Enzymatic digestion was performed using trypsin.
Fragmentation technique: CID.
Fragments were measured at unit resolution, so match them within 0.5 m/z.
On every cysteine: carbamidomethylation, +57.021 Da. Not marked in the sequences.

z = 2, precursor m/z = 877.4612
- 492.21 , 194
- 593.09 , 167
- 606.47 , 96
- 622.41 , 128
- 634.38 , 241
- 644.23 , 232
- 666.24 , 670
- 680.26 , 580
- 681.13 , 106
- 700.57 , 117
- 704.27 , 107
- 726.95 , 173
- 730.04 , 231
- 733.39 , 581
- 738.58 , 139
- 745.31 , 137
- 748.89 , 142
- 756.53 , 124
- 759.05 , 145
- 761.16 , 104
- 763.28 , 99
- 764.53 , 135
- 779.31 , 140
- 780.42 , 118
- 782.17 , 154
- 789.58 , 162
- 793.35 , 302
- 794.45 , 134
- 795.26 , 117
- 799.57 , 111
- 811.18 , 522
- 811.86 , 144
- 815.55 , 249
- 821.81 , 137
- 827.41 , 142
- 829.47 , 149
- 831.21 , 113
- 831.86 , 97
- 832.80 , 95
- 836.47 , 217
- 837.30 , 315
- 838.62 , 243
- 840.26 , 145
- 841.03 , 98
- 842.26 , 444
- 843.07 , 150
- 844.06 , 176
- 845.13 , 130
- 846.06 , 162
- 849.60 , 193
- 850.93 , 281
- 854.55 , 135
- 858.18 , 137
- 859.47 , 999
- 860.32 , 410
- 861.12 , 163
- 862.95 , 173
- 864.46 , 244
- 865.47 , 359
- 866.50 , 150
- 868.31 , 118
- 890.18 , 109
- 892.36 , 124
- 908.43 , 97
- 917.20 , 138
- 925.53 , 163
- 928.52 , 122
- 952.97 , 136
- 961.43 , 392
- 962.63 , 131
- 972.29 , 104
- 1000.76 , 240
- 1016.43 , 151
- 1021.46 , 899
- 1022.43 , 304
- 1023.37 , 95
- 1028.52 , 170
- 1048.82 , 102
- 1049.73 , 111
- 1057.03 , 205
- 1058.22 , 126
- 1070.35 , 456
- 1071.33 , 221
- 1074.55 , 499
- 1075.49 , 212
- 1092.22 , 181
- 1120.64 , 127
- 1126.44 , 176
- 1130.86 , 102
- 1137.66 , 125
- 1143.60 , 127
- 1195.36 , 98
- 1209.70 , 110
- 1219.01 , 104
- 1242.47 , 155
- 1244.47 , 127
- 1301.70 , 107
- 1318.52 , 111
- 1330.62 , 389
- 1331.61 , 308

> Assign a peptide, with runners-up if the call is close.
(-17.03)-QAIQPLVEVLSTGMER 99%

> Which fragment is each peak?
y4 = 492.21; y6 = 680.26; y7 = 793.35; y8 = 892.36; y9 = 1021.46; y10 = 1120.64; y12 = 1330.62; y13²⁺ = 730.04; b6 = 634.38; b7 = 733.39; b9 = 961.43; b10 = 1074.55; b11-H2O = 1143.60; b13-H2O = 1301.70; y6 13C = 681.13; y7 13C = 794.45; y9 13C = 1022.43; b10 13C = 1075.49; y12 13C = 1331.61

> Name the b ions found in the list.
b6, b7, b9 and b10.